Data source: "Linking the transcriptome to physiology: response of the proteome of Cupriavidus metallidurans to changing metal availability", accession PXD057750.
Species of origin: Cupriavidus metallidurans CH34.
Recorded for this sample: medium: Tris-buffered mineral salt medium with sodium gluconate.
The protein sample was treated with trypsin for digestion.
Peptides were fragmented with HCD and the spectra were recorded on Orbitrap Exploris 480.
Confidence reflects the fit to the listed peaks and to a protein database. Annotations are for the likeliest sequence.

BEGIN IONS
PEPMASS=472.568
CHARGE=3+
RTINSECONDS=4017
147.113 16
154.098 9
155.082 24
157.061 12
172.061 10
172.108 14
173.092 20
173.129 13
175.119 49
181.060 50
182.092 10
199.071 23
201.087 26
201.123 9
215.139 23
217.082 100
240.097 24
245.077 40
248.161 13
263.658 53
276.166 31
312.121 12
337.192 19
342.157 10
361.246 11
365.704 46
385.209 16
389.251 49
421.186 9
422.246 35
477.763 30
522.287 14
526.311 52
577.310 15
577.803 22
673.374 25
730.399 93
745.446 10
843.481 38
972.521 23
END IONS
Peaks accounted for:
175.12 y1 +R
276.17 y2 +T
389.25 y3 +L
526.31 y4 +H
263.66 y4(2+)
673.37 y5 +F
337.19 y5(2+)
730.40 y6 +G
365.70 y6(2+)
843.48 y7 +L
422.25 y7(2+)
972.52 y8 +E
522.29 y9(2+) +A
245.08 b2 +DE
477.76 y8-H2O(2+)
577.31 y10-H2O(2+)
577.80 y10-NH3(2+)
217.08 a2
173.09 internal AE-CO
201.09 internal AE
215.14 internal LT
342.16 internal GFH
Assignment: DEQAELGFHLTR
Estimated confidence: confident
Lower-ranked matches: nothing close
Explained intensity: 74%; Protein's organism: Cupriavidus metallidurans; Measured neutral mass: 1414.682 Da